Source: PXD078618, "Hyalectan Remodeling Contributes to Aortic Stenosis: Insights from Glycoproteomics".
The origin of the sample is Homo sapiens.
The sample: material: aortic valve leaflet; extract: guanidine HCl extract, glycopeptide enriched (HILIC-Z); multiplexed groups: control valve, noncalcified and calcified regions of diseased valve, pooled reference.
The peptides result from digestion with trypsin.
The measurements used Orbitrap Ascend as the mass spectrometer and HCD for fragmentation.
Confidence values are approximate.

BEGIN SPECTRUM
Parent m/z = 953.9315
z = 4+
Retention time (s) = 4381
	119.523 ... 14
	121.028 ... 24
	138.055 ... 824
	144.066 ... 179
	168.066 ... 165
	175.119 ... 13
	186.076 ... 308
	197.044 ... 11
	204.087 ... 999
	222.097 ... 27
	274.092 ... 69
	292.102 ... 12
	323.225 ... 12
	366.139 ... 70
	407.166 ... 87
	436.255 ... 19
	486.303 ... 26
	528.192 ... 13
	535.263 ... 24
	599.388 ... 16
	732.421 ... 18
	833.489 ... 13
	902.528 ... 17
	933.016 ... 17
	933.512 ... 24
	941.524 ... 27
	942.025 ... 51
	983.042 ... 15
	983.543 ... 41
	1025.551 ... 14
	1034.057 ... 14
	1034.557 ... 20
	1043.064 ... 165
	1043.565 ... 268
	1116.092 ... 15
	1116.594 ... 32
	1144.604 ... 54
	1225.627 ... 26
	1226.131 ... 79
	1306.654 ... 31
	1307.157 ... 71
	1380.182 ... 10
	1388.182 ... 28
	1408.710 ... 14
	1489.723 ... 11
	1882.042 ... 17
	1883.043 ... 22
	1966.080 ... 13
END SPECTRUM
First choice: (+304.21)-MIENGSLSFLPTLR, glycosylated (about 1931 Da of glycan, composition uncertain) (0.90)
Marked peaks: oxonium HexNAc fragment at 138.055, oxonium HexNAc fragment at 144.066, oxonium HexNAc-2H2O at 168.066, y(1) at 175.119, oxonium HexNAc-H2O at 186.076, oxonium HexNAc at 204.087, oxonium HexHexNAc at 366.139, b(1) at 436.255, y(4) at 486.303, oxonium Hex2HexNAc at 528.192, y(5) at 599.388, y(7) at 833.489, Y0^2 at 941.524, Y0^2 M+1 at 942.025, Y1^2 at 1043.064, Y1^2 M+1 at 1043.565, Y1+Fuc^2 at 1116.092, Y1+Fuc^2 M+1 at 1116.594, Y2^2 at 1144.604, Y3^2 at 1225.627, Y4^2 at 1306.654, Y4^2 M+1 at 1307.157, Y0 at 1882.042, Y0 M+1 at 1883.043